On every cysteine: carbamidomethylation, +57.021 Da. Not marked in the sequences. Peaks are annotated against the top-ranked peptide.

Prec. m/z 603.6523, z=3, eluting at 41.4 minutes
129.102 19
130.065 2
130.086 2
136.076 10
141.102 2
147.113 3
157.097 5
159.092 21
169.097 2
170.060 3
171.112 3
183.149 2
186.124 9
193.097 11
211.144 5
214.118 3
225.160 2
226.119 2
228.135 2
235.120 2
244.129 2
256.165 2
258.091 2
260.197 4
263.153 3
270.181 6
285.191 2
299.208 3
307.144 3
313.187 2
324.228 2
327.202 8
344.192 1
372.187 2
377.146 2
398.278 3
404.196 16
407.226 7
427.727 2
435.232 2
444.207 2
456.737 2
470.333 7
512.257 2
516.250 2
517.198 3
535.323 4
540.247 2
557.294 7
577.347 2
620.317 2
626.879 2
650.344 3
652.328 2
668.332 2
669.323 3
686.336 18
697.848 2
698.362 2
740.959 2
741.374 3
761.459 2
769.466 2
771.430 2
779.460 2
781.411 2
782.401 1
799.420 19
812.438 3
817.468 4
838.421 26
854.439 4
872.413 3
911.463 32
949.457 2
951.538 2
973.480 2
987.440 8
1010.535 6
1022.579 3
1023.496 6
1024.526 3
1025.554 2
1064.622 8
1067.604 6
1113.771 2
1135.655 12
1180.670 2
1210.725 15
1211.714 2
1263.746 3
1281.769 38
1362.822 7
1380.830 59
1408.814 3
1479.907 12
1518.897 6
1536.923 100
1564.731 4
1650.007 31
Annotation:
- 147.113: y1
- 407.226: y3
- 535.323: y4
- 650.344: y5
- 854.439: y7
- 427.727: y7^2
- 911.463: y8
- 1010.535: y9
- 186.124: b2
- 444.207: b4
- 557.294: b5
- 686.336: b6
- 799.420: b7
- 129.102: y1-18
- 130.086: y1-17
- 169.097: b2-17
- 668.332: b6-18
- 781.411: b7-18
- 782.401: b7-17
- 771.430: a7
- 136.076: Imm-Y
Proposed sequence: KGEEIEIVGGFDKPYK, probability 99%
Modified residues: none | Formula: C83H129N19O26 | Theoretical neutral mass: 1807.9356 Da | Precursor mass error: -0.3 ppm | Matched intensity: 22% | Bonds covered: 11 of 15 | Protein: Elongation factor Tu (TUF1, Q5ABC3) | Position in protein: 265-280 | Species: Candida albicans | Observed mass: 1807.935 Da | Order taken from the database: K1-G2, G10-F11, P14-Y15

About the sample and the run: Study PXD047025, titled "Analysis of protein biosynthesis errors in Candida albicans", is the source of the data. Taxonomy: Candida albicans. Sample details: strain: T0; genotype: wild type; material: cells; medium: YPD; time: exponential phase (OD 1.0-1.5). Proteins were proteolysed with trypsin. MS/MS acquired on Q Exactive.